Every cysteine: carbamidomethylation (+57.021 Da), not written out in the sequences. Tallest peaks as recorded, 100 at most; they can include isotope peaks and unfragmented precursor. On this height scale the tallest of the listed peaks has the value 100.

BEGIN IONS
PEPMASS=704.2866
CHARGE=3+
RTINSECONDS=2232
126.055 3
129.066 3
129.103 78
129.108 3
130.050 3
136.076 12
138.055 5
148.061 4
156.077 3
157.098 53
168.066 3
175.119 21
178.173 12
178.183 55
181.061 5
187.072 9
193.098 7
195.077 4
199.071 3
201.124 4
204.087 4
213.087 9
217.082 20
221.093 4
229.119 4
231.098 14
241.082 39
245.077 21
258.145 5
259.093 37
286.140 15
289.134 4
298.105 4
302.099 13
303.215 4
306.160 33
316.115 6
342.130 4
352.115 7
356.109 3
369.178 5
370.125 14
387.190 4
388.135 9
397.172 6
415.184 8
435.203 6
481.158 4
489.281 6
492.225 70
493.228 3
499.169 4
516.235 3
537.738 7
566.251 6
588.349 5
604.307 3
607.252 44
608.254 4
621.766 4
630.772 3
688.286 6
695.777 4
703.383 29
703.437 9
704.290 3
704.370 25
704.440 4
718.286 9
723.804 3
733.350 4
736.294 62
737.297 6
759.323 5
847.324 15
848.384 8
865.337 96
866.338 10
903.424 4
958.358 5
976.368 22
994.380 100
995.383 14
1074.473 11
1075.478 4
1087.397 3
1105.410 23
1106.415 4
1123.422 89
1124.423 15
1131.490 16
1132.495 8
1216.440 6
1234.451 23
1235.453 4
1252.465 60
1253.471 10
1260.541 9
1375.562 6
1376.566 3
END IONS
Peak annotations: 175.119 [y1 +R] | 303.215 [y2 +K] | 489.281 [y4 +GE] | 604.307 [y5 +D] | 733.350 [y6 +E] | 848.384 [y7 +D] | 1074.473 [y9 +PE] | 537.738 [y9^2] | 1131.490 [y10 +G] | 566.251 [y10^2] | 1260.541 [y11 +E] | 630.772 [y11^2] | 1375.562 [y12 +D] | 688.286 [y12^2] | 723.804 [y13^2 +A] | 759.323 [y14^2 +A] | 245.077 [b2 +DE] | 302.099 [b3 +G] | 621.766 [y11-H2O^2] | 217.082 [a2] | 136.076 [Y immonium] | 1075.478 [y9 iso1] | 1132.495 [y10 iso1] | 1376.566 [y12 iso1]
Candidate: DEGYEAADEGPEDEDGEKR
Assignment confidence: 90%
Modified residues: none; Chemical formula: C84H123N23O41; Intensity explained: 14%; Bond coverage: 14 of 18; Precursor neutral mass: 2109.838 Da; Order not fixed by the main ion series: D1-E2, Y4-E5, P11-E12, G16-E17

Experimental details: Sample details: organism: Mus musculus; material: brain; treatment: fucosidase. Enzymatic digestion was performed using trypsin. Note that the data were acquired on Orbitrap Fusion Lumos with HCD fragmentation.